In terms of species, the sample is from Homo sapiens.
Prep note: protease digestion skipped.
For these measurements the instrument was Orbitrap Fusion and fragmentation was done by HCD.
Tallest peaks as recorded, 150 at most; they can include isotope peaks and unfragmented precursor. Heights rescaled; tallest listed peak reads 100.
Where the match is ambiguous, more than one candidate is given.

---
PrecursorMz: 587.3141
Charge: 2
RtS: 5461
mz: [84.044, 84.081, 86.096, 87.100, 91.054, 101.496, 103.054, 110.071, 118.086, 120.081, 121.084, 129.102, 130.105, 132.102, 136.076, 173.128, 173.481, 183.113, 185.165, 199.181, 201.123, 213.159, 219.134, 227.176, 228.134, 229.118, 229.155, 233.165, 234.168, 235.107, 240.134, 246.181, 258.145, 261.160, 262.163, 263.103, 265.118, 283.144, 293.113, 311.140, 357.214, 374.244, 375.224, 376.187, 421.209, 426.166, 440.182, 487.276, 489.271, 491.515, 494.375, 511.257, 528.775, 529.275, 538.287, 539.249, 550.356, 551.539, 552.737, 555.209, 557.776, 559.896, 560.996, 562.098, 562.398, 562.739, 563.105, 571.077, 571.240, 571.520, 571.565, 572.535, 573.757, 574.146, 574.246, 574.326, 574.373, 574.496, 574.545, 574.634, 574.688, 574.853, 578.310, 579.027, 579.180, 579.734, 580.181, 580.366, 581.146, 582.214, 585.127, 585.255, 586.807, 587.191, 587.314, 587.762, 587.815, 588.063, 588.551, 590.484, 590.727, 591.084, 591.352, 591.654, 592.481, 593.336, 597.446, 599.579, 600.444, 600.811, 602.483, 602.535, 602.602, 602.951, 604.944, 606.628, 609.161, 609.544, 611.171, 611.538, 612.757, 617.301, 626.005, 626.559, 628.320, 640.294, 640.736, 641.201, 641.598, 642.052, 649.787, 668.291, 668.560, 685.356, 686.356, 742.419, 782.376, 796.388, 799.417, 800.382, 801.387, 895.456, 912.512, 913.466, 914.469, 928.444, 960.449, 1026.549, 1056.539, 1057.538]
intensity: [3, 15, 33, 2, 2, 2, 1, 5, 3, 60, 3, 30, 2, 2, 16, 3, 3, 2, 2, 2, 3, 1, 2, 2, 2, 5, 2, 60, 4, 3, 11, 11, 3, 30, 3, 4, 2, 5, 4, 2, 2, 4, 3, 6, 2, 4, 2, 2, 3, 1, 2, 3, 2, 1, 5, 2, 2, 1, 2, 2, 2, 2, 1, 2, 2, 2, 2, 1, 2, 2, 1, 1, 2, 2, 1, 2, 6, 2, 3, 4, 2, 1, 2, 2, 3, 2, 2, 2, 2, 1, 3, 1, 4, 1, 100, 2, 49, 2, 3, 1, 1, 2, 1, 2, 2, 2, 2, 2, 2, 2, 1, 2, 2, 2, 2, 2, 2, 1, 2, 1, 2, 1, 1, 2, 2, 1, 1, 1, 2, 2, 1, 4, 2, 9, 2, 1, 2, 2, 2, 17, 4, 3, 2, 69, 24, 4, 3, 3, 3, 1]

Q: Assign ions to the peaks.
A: imm. E-H2O at 84.044; imm. K-NH3 at 84.081; imm. L/I at 86.096; imm. L/I M+1 at 87.100; y1 at 118.086; imm. F at 120.081; imm. F M+1 at 121.084; imm. Y at 136.076; internal-IL-CO at 199.181; internal-LD-CO at 201.123; internal-IL at 227.176; internal-LD at 229.118; y2-NH3 at 229.155; a2 at 233.165; a2 M+1 at 234.168; internal-DF-CO at 235.107; internal-EK-H2O at 240.134; y2 at 246.181; internal-EK at 258.145; b2 at 261.160; b2 M+1 at 262.163; internal-DF at 263.103; internal-YE-CO at 265.118; internal-FY-CO at 283.144; internal-YE at 293.113; internal-FY at 311.140; y3-H2O at 357.214; b3 at 374.244; y3 at 375.224; internal-LDF at 376.187; internal-YEK at 421.209; internal-DFY at 426.166; internal-FYE at 440.182; b4 at 489.271; b8 2+ at 528.775; b8 2+ M+1 at 529.275; y4 at 538.287; internal-LDFY at 539.249; internal-DFYE at 555.209; parent-H2O 2+ at 578.310; parent 2+ at 587.314; parent 2+ M+1 at 587.815; y5 at 685.356; y5 M+1 at 686.356; y6-H2O at 782.376; y6 at 800.382; y6 M+1 at 801.387; y7-H2O at 895.456; y7 at 913.466; y7 M+1 at 914.469; b7 at 928.444; y8 at 1026.549; b8 at 1056.539; b8 M+1 at 1057.538

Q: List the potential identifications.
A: {"FILDFYEKV": "very strong"}

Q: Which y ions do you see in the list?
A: y1, y2, y3, y4, y5, y6, y7 and y8.